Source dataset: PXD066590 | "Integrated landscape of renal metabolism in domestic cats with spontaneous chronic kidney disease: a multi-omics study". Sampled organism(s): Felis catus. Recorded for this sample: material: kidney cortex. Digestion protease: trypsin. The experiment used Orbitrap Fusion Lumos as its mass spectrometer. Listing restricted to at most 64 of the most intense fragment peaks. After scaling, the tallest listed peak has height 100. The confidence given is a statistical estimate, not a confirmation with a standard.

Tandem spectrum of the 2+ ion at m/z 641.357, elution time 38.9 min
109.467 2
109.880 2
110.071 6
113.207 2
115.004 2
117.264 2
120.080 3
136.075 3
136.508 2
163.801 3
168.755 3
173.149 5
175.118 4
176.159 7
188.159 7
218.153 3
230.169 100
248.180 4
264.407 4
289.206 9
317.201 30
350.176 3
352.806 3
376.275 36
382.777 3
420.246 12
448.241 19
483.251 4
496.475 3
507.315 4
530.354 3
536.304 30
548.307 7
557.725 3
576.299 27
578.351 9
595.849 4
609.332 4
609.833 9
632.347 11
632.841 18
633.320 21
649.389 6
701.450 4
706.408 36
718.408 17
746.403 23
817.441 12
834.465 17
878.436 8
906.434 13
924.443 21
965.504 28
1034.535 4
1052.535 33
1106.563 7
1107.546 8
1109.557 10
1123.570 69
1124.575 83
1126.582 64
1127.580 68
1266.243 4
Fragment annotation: 230.169 whole tag; 289.206 a_1; 317.201 b_1; 376.275 y_1; 420.246 a_2; 448.241 b_2; 536.304 y_2; 632.347 parent-H2O²⁺; 632.841 parent-NH3²⁺; 633.320 y_3-NH3; 718.408 a_5; 746.403 b_5; 817.441 y_5-NH3; 834.465 y_5; 878.436 a_6; 906.434 b_6; 965.504 y_6
Candidates, best first:
  [TMT6plex]-SMAINC[Carbamidomethyl]K[TMT6plex], probability 50%
  [TMT6plex]-SMANIC[Carbamidomethyl]K[TMT6plex], probability 15%
  something else, probability 35%
The peaks leave doubt about the order of one residue pair.